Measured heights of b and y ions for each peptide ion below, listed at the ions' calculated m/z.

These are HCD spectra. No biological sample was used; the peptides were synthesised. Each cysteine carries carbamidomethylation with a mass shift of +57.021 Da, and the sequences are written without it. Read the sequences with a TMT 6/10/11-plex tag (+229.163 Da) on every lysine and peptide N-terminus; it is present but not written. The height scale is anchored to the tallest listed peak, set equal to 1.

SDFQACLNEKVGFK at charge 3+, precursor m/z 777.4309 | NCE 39
```text
317.202 0.20 "b1"
376.276 0.46 "y1"
432.229 1.00 "b2"
518.850 0.20 "y5^2"
523.344 0.14 "y2"
579.298 0.32 "b3"
580.366 0.76 "y3"
583.371 0.07 "y6^2"
640.392 0.09 "y7^2"
696.934 0.07 "y8^2"
707.356 0.44 "b4"
776.950 0.17 "y9^2"
778.393 0.28 "b5"
826.429 0.23 "b10^2"
875.964 0.08 "b11^2"
876.498 0.11 "y11^2"
904.474 0.09 "b12^2"
938.424 0.18 "b6"
950.032 0.06 "y12^2"
978.008 0.04 "b13^2"
1007.545 0.03 "y13^2"
1036.692 0.05 "y5"
1051.508 0.14 "b7"
1279.777 0.05 "y7"
1294.594 0.06 "b9"
```

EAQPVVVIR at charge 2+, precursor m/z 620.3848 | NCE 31
```text
175.119 0.67 "y1"
288.203 0.07 "y2"
359.213 0.37 "b1"
387.271 0.06 "y3"
430.250 0.26 "b2"
486.340 0.05 "y4"
558.308 1.00 "b3"
585.408 0.03 "y5"
655.361 0.04 "b4"
682.461 0.55 "y6"
754.430 0.55 "b5"
810.520 0.19 "y7"
853.498 0.60 "b6"
881.557 0.58 "y8"
952.567 0.51 "b7"
1065.651 0.21 "b8"
```

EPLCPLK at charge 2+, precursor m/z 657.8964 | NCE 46
```text
359.213 0.96 "b1"
376.276 1.00 "y1"
456.266 0.39 "b2"
489.360 0.27 "y2"
569.350 0.19 "b3"
586.413 0.88 "y3"
729.380 0.13 "b4"
746.443 0.26 "y4"
859.527 0.04 "y5"
956.580 0.10 "y6"
```

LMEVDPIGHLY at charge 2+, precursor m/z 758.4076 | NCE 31
```text
182.081 0.03 "y1"
295.165 0.06 "y2"
343.254 0.06 "b1"
432.224 0.09 "y3"
474.295 0.04 "b2"
489.246 0.09 "y4"
602.330 0.02 "y5"
603.337 0.12 "b3"
611.329 0.59 "b9^2"
667.871 0.21 "b10^2"
699.382 0.23 "y6"
702.406 0.10 "b4"
814.409 0.01 "y7"
817.433 1.00 "b5"
913.478 0.01 "y8"
914.485 0.09 "b6"
1027.570 0.34 "b7"
1084.591 0.73 "b8"
1173.561 0.02 "y10"
```

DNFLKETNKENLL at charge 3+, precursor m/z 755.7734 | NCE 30
```text
345.197 1.00 "b1"
538.829 0.50 "b5^2"
603.350 1.00 "b6^2"
961.062 0.50 "y12^2"
```

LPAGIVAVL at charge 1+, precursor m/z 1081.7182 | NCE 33
```text
343.254 1.00 "b1"
440.307 0.08 "b2"
511.344 0.16 "b3"
568.366 0.35 "b4"
681.450 0.73 "b5"
739.471 0.22 "y8"
780.518 0.69 "b6"
851.555 0.80 "b7"
950.624 0.52 "b8"
```

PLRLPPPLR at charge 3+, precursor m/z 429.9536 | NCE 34
```text
175.119 0.55 "y1"
241.658 0.06 "y4^2"
288.203 0.01 "y2"
290.184 0.19 "y5^2"
298.708 1.00 "b3^2"
327.223 0.02 "b1"
355.250 0.69 "b4^2"
385.256 0.12 "y3"
403.776 0.27 "b5^2"
424.777 0.02 "y7^2"
440.307 0.15 "b2"
452.303 0.33 "b6^2"
481.319 0.01 "y8^2"
482.309 0.35 "y4"
500.829 0.32 "b7^2"
557.371 0.27 "b8^2"
579.361 0.76 "y5"
596.408 0.02 "b3"
692.445 0.24 "y6"
709.492 0.01 "b4"
```

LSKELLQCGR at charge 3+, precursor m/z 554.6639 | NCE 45
```text
175.119 1.00 "y1"
232.140 0.12 "y2"
343.254 0.25 "b1"
392.171 0.11 "y3"
394.276 0.10 "b3^2"
430.286 0.11 "b2"
458.797 0.66 "b4^2"
515.339 0.47 "b5^2"
520.230 0.11 "y4"
571.881 0.12 "b6^2"
633.314 0.16 "y5"
635.910 0.05 "b7^2"
660.369 0.13 "y9^2"
744.436 0.09 "b9^2"
746.398 0.25 "y6"
875.440 0.11 "y7"
```

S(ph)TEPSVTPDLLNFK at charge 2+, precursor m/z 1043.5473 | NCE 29
```text
376.276 0.50 "y1"
397.169 0.26 "b1"
523.344 0.18 "y2"
627.259 1.00 "b3"
637.387 0.22 "y3"
750.471 0.15 "y4"
863.555 0.46 "y5"
1075.635 0.62 "y7"
1176.683 0.51 "y8"
1223.539 0.16 "b9"
1459.836 0.91 "y11"
```

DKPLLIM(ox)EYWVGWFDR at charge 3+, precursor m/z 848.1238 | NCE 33
```text
175.119 0.40 "y1"
290.146 0.02 "y2"
345.197 0.21 "b1"
351.731 0.14 "b2^2"
400.258 0.08 "b3^2"
437.214 0.05 "y3"
456.800 0.54 "b4^2"
513.342 1.00 "b5^2"
569.884 0.52 "b6^2"
623.294 0.07 "y4"
643.401 0.13 "b7^2"
680.315 0.38 "y5"
702.455 0.09 "b2"
707.923 0.24 "b8^2"
779.383 0.30 "y6"
789.454 0.16 "b9^2"
799.508 0.02 "b3"
882.494 0.06 "b10^2"
912.592 0.10 "b4"
960.539 0.03 "b12^2"
965.463 0.33 "y7"
1025.676 0.13 "b5"
1099.587 0.03 "y15^2"
1128.526 0.25 "y8"
1138.760 0.07 "b6"
1184.626 0.02 "b15^2"
1257.569 0.18 "y9"
1404.604 0.04 "y10"
1517.688 0.03 "y11"
```

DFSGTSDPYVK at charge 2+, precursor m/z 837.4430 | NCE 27
```text
345.197 0.15 "b1"
376.276 0.28 "y1"
475.344 0.08 "y2"
492.266 0.07 "b2"
579.298 0.06 "b3"
636.319 0.03 "b4"
638.407 0.01 "y3"
735.460 1.00 "y4"
737.367 0.04 "b5"
824.399 0.03 "b6"
850.487 0.03 "y5"
937.519 0.03 "y6"
939.426 0.68 "b7"
1095.588 0.02 "y8"
1182.620 0.02 "y9"
1199.542 0.03 "b9"
1298.610 0.03 "b10"
1329.689 0.02 "y10"
```

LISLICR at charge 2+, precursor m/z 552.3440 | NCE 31
```text
175.119 0.77 "y1"
335.150 0.07 "y2"
343.254 0.77 "b1"
448.234 0.09 "y3"
456.338 0.45 "b2"
561.318 0.12 "y4"
648.350 0.53 "y5"
656.454 0.83 "b4"
761.434 1.00 "y6"
769.539 0.91 "b5"
929.569 0.35 "b6"
```

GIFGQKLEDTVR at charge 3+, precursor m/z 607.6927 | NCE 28
```text
175.119 0.39 "y1"
287.192 0.06 "b1"
375.235 0.61 "y3"
400.276 0.11 "b2"
490.262 0.11 "y4"
545.345 0.28 "b6^2"
547.344 0.06 "b3"
601.887 0.11 "b7^2"
637.867 0.06 "y9^2"
666.408 0.17 "b8^2"
711.401 0.11 "y10^2"
723.922 1.00 "b9^2"
774.445 0.33 "b10^2"
823.980 0.28 "b11^2"
```